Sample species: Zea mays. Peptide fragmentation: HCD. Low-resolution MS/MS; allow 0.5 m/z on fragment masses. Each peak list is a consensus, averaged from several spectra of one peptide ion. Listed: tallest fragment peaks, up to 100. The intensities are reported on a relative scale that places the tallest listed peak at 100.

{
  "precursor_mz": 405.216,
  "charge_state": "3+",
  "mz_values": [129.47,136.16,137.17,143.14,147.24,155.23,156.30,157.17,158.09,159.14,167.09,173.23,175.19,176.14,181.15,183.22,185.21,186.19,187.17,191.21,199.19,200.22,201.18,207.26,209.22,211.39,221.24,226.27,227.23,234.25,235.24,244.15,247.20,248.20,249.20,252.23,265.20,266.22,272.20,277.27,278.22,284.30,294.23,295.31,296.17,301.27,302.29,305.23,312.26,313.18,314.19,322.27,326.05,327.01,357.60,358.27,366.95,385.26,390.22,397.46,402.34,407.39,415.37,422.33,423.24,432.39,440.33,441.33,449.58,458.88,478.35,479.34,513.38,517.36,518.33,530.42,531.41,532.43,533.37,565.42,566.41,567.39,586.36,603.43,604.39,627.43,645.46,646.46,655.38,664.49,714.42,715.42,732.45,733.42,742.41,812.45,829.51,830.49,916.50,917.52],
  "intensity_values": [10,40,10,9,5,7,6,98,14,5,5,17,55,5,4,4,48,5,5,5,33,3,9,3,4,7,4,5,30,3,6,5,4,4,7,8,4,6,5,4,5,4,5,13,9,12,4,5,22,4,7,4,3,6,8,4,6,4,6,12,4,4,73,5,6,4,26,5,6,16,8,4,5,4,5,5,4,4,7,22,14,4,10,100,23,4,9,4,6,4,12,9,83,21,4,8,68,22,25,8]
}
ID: LALSPEYQHR (99%)
Modifications: none; Cleavages seen: 8 of 9; Source protein: Indole-3-acetaldehyde oxidase (AO1, O23887); Species: Zea mays; Order not fixed by the main ion series: L1-A2
Annotated peaks: 136.16 (imm Y), 157.17 (a2 or y1-H2O), 175.19 (y1), 185.21 (b2), 294.23 (y2-H2O), 295.31 (y2-NH3), 312.26 (y2), 385.26 (b4), 415.37 (y6++), 422.33 (y3-H2O), 440.33 (y3), 441.33 (y3 isotope), 458.88 (y7++), 586.36 (y4-NH3), 603.43 (y4), 604.39 (y4 isotope), 714.42 (y5-H2O), 732.45 (y5), 733.42 (y5 isotope), 829.51 (y6), 830.49 (y6 isotope), 916.50 (y7), 917.52 (y7 isotope)